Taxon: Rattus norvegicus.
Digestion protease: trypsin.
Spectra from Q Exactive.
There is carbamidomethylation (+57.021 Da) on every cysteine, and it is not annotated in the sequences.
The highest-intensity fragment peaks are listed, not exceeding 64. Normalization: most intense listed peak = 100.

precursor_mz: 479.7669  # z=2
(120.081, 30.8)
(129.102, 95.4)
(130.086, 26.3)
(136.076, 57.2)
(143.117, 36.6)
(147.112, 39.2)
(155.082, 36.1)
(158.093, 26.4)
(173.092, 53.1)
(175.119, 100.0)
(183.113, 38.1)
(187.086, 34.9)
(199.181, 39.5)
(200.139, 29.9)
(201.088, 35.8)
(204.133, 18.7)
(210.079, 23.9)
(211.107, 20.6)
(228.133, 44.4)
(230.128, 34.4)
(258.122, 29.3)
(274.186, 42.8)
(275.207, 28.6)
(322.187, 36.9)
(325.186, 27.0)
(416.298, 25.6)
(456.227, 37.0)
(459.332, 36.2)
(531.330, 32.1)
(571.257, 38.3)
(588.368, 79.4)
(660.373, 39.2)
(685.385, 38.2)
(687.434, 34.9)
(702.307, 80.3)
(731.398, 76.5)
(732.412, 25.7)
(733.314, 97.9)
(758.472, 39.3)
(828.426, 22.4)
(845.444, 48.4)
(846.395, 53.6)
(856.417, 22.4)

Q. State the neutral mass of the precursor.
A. Mass (neutral) 957.519 Da, computed as (m/z − 1.00728) × 2.

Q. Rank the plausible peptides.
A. LNAEDIKR 99%

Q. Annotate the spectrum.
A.
158.093 y1-NH3
175.119 y1
200.139 a2
211.107 b2-NH3
228.133 b2
416.298 y3
531.330 y4
660.373 y5
731.398 y6
828.426 y7-NH3
845.444 y7

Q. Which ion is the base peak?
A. Peak m/z 175.119 -> y1: the last residue (R), charge 1+.

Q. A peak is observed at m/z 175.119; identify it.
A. The peak at m/z 175.119 is y1: the last residue (R), charge 1+.

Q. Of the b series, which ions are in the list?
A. b2.

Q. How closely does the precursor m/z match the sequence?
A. The m/z should be 479.7694 in theory, so the error is -5.3 ppm.